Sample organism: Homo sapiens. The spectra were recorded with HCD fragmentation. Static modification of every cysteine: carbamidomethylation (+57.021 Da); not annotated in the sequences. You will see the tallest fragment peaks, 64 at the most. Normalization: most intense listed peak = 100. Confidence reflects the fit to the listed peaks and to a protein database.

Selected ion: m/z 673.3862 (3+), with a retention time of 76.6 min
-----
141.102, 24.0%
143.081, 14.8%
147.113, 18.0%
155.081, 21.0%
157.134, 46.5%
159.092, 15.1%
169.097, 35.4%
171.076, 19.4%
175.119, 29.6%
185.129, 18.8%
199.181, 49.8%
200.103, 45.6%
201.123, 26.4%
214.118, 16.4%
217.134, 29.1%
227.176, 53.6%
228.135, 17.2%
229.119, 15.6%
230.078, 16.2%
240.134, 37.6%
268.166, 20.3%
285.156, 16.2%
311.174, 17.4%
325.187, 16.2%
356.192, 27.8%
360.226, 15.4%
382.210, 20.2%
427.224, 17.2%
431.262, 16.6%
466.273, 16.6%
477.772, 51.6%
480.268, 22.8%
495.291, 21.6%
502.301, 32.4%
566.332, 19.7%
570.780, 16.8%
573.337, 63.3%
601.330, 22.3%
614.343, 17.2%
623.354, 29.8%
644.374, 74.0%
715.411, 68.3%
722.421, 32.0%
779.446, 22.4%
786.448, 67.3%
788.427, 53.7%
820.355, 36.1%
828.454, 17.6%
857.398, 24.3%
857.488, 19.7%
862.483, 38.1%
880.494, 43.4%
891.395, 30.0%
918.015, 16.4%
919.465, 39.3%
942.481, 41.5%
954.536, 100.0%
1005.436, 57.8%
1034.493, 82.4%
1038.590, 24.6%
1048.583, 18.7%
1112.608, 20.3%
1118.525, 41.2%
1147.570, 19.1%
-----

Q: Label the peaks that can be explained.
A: y1 (147.113); a2 (157.134); b2 (185.129); y2-NH3 (201.123); int. GVG (214.118); int. GIG (228.135); int. PAA (240.134); int. IPG (268.166); int. GIGG (285.156); int. PAAA (311.174); int. PGIG (325.187); y4 (360.226); int. PGIGG (382.210); y5 (431.262); y12^2 (477.772); int. PGIGGI (495.291); y6 (502.301); b7 (566.332); y7 (573.337); y8 (644.374); y9 (715.411); y10 (786.448); y11 (857.488); y12 (954.536); y14 (1112.608)

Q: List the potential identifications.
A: AIPGIGGIAGVGTPAAAAAAAAAAK (prob. 99%)